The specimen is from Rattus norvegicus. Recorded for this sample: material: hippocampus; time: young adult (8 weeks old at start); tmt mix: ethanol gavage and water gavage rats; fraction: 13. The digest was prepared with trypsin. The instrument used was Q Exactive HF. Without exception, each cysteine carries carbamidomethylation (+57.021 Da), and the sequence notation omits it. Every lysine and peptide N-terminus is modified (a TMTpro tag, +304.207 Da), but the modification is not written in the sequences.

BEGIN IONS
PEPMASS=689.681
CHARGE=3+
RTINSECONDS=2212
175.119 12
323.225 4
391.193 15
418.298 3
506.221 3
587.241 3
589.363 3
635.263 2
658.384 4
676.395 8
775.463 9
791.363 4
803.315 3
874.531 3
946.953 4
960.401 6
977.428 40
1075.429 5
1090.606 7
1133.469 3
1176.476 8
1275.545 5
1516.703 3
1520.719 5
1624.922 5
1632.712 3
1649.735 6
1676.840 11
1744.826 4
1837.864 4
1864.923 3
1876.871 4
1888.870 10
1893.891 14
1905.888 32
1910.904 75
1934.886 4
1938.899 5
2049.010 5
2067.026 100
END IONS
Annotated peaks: 175.119 (y1) | 391.193 (y3) | 506.221 (y4) | 635.263 (y5) | 791.363 (y6) | 977.428 (y8) | 1649.735 (y15) | 418.298 (b1) | 589.363 (b3) | 676.395 (b4) | 775.463 (b5) | 874.531 (b6) | 1090.606 (b8) | 1676.840 (b13) | 946.953 (b15++) | 960.401 (y8-NH3) | 1075.429 (y9-NH3) | 1176.476 (y10-NH3) | 1275.545 (y11-NH3) | 1632.712 (y15-NH3) | 658.384 (b4-H2O) | 2067.026 (prec)
Suggested sequence: LNGSVVTDGEREDSER (prob. 0.99)
Formula: C77[13C]7H140N24[15N]2O34; Calculated mass: 2066.0201 Da; Matched intensity: 58%; Bonds covered: 11 of 15; Protein match: Tubulin-specific chaperone cofactor E-like protein (Tbcel, Q5PQJ7); Residues: 287-302; Organism: Rattus norvegicus; Residues whose order the peaks leave open: N2-G3, T7-D8, G9-E10, S14-E15